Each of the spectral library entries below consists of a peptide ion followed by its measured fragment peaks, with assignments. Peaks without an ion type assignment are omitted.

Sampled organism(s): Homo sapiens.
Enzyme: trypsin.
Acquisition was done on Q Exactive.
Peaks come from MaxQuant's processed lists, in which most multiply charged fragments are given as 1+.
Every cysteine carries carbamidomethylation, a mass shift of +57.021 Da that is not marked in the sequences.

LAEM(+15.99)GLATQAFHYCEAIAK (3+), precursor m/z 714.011
120.082|45[imm. F]  129.103|100[y(1)-H2O+]  130.087|16[y(1)-NH3+]
136.077|37[imm. Y]  147.114|33[y(1)+]  157.135|42[a(2)+]
185.130|34[b(2)+]  200.141|9[y(2)-H2O+]  201.125|11[y(2)-NH3+]
218.152|31[y(2)+]  314.172|13[b(3)+]  496.241|8[y(8)++]
691.349|8[y(6)+]  854.419|20[y(7)+]  991.478|16[y(8)+]
1138.541|8[y(9)+]  1209.585|11[y(10)+]  1438.685|20[y(12)+]
1509.726|19[y(13)+]
P(correct): 99%

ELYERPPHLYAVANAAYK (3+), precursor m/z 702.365
129.103|49[y(1)-H2O+]  130.087|23[y(1)-NH3+]  136.077|100[imm. Y]
147.114|39[y(1)+]  186.089|11[int. AN]  215.141|74[a(2)+]
225.126|9[b(2)-H2O+]  243.136|18[b(2)+]  257.126|14[int. ANA]
310.178|31[y(2)+]  381.214|17[y(3)+]  449.219|9[int. YER]
452.255|9[y(4)+]  546.271|11[int. YERP]  566.298|11[y(5)+]
637.336|21[y(6)+]  673.335|40[b(5)-H2O+]  691.344|28[b(5)+]
736.407|15[y(7)+]  770.402|11[b(13)++]  788.403|17[b(6)+]
807.442|24[y(8)+]  970.507|27[y(9)+]  994.522|41[a(8)+]
1004.503|34[b(8)-H2O+]  1022.514|70[b(8)+]  1117.589|14[b(9)-H2O+]
1135.601|28[b(9)+]  1280.661|15[b(10)-H2O+]  1298.667|28[b(10)+]
1351.692|23[b(11)-H2O+]  1369.704|47[b(11)+]  1468.771|14[b(12)+]
1653.861|10[b(14)+]  1862.973|15[y(16)+]
P(correct): 99%

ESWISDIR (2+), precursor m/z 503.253
158.094|8[y(1)-NH3+]  159.093|73[imm. W]  175.120|27[y(1)+]
189.089|6[a(2)+]  199.073|5[b(2)-H2O+]  201.125|4[int. IS]
271.178|6[y(2)-NH3+]  288.205|100[y(2)+]  385.153|5[b(3)-H2O+]
403.233|4[y(3)+]  490.266|28[y(4)+]  603.350|29[y(5)+]
789.433|11[y(6)+]
P(correct): 99%

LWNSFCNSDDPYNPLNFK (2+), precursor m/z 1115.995
120.082|17[imm. F]  129.103|11[y(1)-H2O+]  130.087|5[y(1)-NH3+]
133.044|4[imm. C(cam)]  136.077|11[imm. Y]  147.114|12[y(1)+]
159.093|17[imm. W]  183.150|4[int. PL-CO]  202.083|6[int. NS]
211.146|6[int. PL]  212.104|7[int. NP]  228.135|8[int. LN]
272.178|22[a(2)+]  294.183|15[y(2)+]  300.173|38[b(2)+]
301.131|8[int. WN]  325.190|16[int. NPL]  331.143|6[int. NSF-H2O]
349.153|8[int. NSF]  375.166|13[int. PYN]  388.163|5[int. WNS]
391.200|8[y(3)-NH3+]  408.226|29[y(3)+]  414.216|11[b(3)+]
439.230|6[int. NPLN]  483.236|5[b(4)-H2O+]  501.247|5[b(4)+]
521.310|5[y(4)+]  601.340|14[y(5)-NH3+]  618.366|100[y(5)+]
732.410|23[y(6)+]  878.441|5[y(7)-NH3+]  975.496|7[y(8)-NH3+]
992.529|68[y(8)+]  1107.562|13[y(9)+]  1222.589|7[y(10)+]
1423.656|7[y(12)+]  1583.694|19[y(13)+]
P(correct): 99%